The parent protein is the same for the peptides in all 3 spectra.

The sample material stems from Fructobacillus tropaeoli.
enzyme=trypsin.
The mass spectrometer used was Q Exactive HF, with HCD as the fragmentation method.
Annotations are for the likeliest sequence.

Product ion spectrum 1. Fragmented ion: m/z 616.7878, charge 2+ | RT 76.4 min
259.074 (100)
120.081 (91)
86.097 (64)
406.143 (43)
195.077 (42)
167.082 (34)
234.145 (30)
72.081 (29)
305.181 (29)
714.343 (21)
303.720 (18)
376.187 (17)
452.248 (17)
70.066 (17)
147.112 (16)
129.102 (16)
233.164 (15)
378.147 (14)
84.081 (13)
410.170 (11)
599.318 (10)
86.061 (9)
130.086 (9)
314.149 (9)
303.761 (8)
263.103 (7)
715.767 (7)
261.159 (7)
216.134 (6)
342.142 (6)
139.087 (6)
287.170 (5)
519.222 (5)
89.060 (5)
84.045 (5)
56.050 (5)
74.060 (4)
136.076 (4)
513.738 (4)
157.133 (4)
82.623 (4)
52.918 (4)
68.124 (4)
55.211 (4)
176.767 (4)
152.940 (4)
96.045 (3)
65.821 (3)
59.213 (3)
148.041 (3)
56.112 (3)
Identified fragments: [(147.112, "y1 +K"), (234.145, "y2 +S"), (305.181, "y3 +A"), (452.248, "y4 +F"), (599.318, "y5 +F"), (714.343, "y6 +D"), (259.074, "b2 +[Gln->pyro-Glu]-QM[Oxidation]"), (406.143, "b3 +F"), (519.222, "b4 +L"), (129.102, "y1-H2O"), (130.086, "y1-NH3"), (216.134, "y2-H2O"), (287.170, "y3-H2O"), (195.077, "b2-CH4SO"), (342.142, "b3-CH4SO"), (84.045, "a1"), (378.147, "a3"), (233.164, "int. FL-CO"), (261.159, "int. FL"), (263.103, "int. DF"), (376.187, "int. FLD"), (410.170, "int. DFF"), (84.081, "immonium K-NH3"), (86.097, "immonium L/I"), (120.081, "immonium F")]
Peptide: [Gln->pyro-Glu]-QM[Oxidation]FLDFFASK
Confidence: 99%

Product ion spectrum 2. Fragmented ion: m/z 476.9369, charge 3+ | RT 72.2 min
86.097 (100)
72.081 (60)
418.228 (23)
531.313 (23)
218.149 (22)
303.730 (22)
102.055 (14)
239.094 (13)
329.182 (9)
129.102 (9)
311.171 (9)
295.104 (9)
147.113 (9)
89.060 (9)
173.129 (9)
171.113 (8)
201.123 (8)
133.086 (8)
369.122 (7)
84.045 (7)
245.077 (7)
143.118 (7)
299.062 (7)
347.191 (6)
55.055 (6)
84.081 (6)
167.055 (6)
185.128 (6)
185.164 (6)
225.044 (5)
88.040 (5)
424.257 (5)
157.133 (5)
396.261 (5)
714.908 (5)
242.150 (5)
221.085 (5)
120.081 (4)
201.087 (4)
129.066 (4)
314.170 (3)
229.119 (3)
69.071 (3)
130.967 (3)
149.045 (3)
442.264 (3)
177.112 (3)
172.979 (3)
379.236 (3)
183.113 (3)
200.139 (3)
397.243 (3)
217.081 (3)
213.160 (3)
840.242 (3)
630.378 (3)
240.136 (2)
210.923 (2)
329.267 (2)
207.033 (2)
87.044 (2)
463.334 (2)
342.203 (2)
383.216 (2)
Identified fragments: [(147.113, "y1 +K"), (218.149, "y2 +A"), (347.191, "y3 +E"), (418.228, "y4 +A"), (531.313, "y5 +I"), (630.378, "y6 +V"), (129.066, "b2 +AG"), (242.150, "b3 +L"), (329.182, "b4 +S"), (442.264, "b5 +L"), (129.102, "y1-H2O"), (200.139, "y2-H2O"), (201.123, "y2-NH3"), (311.171, "b4-H2O"), (424.257, "b5-H2O"), (143.118, "int. GL-CO"), (157.133, "int. IA-CO"), (171.113, "int. GL"), (185.128, "int. IA"), (185.164, "int. VI-CO"), (201.087, "int. AE"), (213.160, "int. VI"), (217.081, "int. DE-CO"), (229.119, "int. LD"), (245.077, "int. DE"), (314.170, "int. IAE"), (342.203, "int. LLD"), (72.081, "immonium V"), (84.045, "immonium E-H2O"), (84.081, "immonium K-NH3"), (86.097, "immonium L/I"), (88.040, "immonium D"), (102.055, "immonium E")]
Peptide: AGLSLLDEVIAEAK
Confidence: 99%

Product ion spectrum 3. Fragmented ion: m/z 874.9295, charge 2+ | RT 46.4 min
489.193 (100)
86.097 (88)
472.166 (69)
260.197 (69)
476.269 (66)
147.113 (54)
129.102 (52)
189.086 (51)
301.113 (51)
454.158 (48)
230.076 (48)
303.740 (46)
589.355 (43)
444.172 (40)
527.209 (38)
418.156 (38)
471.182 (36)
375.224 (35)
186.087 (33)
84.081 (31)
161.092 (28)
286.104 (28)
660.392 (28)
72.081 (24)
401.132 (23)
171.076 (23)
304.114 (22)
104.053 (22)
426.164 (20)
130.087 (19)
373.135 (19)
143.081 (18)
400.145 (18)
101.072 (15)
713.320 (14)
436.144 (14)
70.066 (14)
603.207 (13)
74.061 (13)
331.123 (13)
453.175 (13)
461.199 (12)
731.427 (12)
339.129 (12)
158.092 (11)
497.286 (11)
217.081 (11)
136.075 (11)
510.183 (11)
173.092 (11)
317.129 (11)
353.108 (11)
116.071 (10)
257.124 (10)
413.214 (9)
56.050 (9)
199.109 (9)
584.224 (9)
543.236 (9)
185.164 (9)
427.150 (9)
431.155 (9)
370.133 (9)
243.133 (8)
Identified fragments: [(147.113, "y1 +K"), (260.197, "y2 +L"), (375.224, "y3 +D"), (476.269, "y4 +T"), (589.355, "y5 +L"), (660.392, "y6 +A"), (731.427, "y7 +A"), (189.086, "b2 +ST"), (304.114, "b3 +D"), (418.156, "b4 +N"), (489.193, "b5 +A"), (129.102, "y1-H2O"), (130.087, "y1-NH3"), (171.076, "b2-H2O"), (286.104, "b3-H2O"), (400.145, "b4-H2O"), (401.132, "b4-NH3"), (471.182, "b5-H2O"), (472.166, "b5-NH3"), (603.207, "b6-NH3"), (161.092, "a2"), (461.199, "a5"), (143.081, "int. AA"), (158.092, "int. NA-CO"), (186.087, "int. NA"), (217.081, "int. TD"), (230.076, "int. DN"), (257.124, "int. NAA"), (301.113, "int. DNA"), (317.129, "int. NAM"), (331.123, "int. TDN"), (413.214, "int. VQNA"), (72.081, "immonium V"), (74.061, "immonium T"), (84.081, "immonium K-NH3"), (86.097, "immonium L/I"), (101.072, "immonium Q"), (104.053, "immonium M")]
Peptide: STDNAMGVQNAALTDLK
Confidence: 99%

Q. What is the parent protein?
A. Alanine--tRNA ligase (alaS, A0ABM9MYZ5).

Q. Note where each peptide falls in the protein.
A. QMFLDFFASK (11-20), AGLSLLDEVIAEAK (375-388), STDNAMGVQNAALTDLK (446-462).

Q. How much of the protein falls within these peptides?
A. 41 of its 893 residues (5%).